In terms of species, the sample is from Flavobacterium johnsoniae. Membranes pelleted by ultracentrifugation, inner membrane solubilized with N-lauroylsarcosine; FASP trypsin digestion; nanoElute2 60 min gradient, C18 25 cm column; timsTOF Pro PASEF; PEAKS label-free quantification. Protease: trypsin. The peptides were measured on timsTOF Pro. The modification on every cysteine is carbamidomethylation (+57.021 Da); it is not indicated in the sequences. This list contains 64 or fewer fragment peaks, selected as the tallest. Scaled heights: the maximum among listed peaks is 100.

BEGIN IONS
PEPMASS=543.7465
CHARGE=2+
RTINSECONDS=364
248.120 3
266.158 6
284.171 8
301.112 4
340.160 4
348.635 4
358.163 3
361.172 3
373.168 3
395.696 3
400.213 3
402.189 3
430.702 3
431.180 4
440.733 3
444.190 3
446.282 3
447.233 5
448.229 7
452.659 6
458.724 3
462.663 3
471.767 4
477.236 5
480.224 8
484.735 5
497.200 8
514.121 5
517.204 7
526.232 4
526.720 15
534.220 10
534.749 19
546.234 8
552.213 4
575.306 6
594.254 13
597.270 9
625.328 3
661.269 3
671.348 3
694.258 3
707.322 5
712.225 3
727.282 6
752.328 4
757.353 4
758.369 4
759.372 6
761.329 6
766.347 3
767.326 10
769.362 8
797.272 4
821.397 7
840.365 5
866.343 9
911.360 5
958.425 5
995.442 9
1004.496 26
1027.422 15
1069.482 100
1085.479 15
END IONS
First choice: QHNIM(+15.99)QDGK
Probability: 85%
Mods: oxidation on M5; Calculated mass: 1085.4924 Da; Precursor mass error: -12.8 ppm; Explained intensity: 12%; Backbone bonds with an ion: 3 of 8; Source protein: Beta-ketoacyl-[acyl-carrier-protein] synthase III (fabH, A0A1M5TIL7)
Interpreted peaks: y5 = 594.254, y7 = 821.397, y8 = 958.425, y7-H2O²⁺ = 402.189, b7-NH3 = 866.343, precursor-H2O²⁺ = 534.749